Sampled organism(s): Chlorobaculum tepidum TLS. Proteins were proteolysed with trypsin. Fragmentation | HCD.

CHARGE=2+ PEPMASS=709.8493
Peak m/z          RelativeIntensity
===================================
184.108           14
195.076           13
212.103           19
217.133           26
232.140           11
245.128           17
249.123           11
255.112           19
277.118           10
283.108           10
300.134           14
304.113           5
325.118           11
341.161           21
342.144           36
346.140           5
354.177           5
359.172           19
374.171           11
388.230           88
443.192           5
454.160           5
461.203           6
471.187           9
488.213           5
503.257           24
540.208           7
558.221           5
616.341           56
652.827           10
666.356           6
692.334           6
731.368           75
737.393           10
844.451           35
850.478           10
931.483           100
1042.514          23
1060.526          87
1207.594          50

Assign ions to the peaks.
y(2) at 232.14; y(4) at 388.23; y(5) at 503.26; y(6) at 616.34; y(7) at 731.37; y(8) at 844.45; y(9) at 931.48; y(10) at 1060.53; y(11) at 1207.59; y(12)²⁺ at 652.83; b(2) at 212.10; b(3) at 359.17; b(4) at 488.21; y(10)-H2O at 1042.51; b(2)-NH3 at 195.08; b(3)-H2O at 341.16; b(3)-NH3 at 342.14; b(4)-NH3 at 471.19; b(5)-NH3 at 558.22; a(2) at 184.11; int. PF-CO at 217.13; int. PF at 245.13; int. FE-CO at 249.12; int. FE at 277.12; int. PFE at 374.17; int. PFES at 461.20

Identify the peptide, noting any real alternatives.
1. NPFESIDIDGVGR - 0.99

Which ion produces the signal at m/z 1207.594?
m/z 1207.594 is due to y(11), that is, the last 11 residues (FESIDIDGVGR), charge 1+.

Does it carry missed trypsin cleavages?
None present.

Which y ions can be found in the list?
y2, y4, y5, y6, y7, y8, y9, y10, y11 and y12.